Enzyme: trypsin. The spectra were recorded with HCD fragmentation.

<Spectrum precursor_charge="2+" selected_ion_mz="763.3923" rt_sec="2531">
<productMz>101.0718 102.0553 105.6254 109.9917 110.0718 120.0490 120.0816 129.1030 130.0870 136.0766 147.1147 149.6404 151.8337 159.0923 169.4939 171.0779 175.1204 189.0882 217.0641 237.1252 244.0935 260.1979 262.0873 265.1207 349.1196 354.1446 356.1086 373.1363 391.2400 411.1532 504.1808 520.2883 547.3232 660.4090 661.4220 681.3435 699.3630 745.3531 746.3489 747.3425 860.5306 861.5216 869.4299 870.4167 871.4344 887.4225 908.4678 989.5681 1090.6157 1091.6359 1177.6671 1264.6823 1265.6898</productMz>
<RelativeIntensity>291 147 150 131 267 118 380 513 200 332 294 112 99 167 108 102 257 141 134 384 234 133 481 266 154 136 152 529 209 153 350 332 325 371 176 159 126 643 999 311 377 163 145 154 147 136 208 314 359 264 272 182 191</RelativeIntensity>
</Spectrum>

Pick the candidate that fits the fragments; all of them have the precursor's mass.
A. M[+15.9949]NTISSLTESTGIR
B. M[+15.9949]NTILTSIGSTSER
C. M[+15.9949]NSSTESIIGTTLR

Final answer: C, M[+15.9949]NSSTESIIGTTLR.

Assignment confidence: probable
Marked peaks:
mz,ion
262.0873,b2
860.5306,y8
660.4090,y6
1090.6157,y10
547.3232,y5
989.5681,y9
175.1204,y1
1265.6898,y12 iso1
1264.6823,y12
349.1196,b3
102.0553,immonium E
120.0490,a1